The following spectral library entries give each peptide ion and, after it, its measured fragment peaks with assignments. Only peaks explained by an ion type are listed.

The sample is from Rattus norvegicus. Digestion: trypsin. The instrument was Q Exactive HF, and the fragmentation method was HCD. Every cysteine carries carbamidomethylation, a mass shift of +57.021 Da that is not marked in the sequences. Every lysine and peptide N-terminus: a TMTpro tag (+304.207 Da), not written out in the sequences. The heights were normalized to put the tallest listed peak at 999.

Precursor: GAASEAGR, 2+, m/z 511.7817
157.109 75 y(1)-H2O+
158.093 356 y(1)-NH3+
175.119 999 y(1)+
215.114 109 y(2)-NH3+
232.141 82 y(2)+
286.151 154 y(3)-NH3+
288.119 41 internal ASE
303.178 431 y(3)+
305.215 116 tag ion
362.236 93 b(1)+
433.273 114 b(2)+
504.311 139 b(3)+
573.330 87 b(4)-H2O+
591.342 118 b(4)+
692.389 62 a(5)+
720.385 142 b(5)+
Assignment confidence: 99%

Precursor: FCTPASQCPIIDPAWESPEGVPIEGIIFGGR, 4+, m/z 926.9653
120.081 78 Imm-F
141.102 129 internal PA-CO
159.092 324 Imm-W
169.097 215 internal PA
175.119 96 y(1)+
183.149 623 internal PI-CO
185.092 83 internal SP
199.108 102 internal TP
211.144 324 internal PI
213.087 63 internal DP
216.098 124 internal SQ
227.103 195 internal PE
238.119 110 internal PAS-H2O
256.129 77 internal PAS
284.124 422 internal DPA
289.162 88 y(3)+
300.155 58 internal IEG
305.214 72 tag ion
316.129 68 internal WE
324.228 55 internal PII
340.187 75 internal PIE
355.177 114 internal PAW
371.175 153 internal CPI
383.192 72 internal PEGV
384.187 65 internal PASQ
397.208 170 internal IDPA
403.161 59 internal WES
419.204 57 y(4)-NH3+
424.288 61 a(1)+
436.230 135 y(4)+
439.255 258 internal PIID
452.283 232 b(1)+
484.219 138 internal PAWE
510.292 95 internal PIEGI
549.315 139 y(5)+
571.251 63 internal PAWES
584.319 58 a(2)+
612.314 275 b(2)+
685.366 120 a(3)+
695.351 133 b(3)-H2O+
713.361 759 b(3)+
719.420 299 y(7)+
848.463 238 y(8)+
853.456 61 a(5)+
881.451 273 b(5)+
950.473 57 b(6)-H2O+
961.547 67 y(9)+
968.483 114 b(6)+
1058.599 999 y(10)+
1096.542 112 b(7)+
1214.689 72 y(12)+
1256.572 92 b(8)+
1440.785 115 y(14)+
1441.787 118 y(14)+ isotope
Assignment confidence: 99%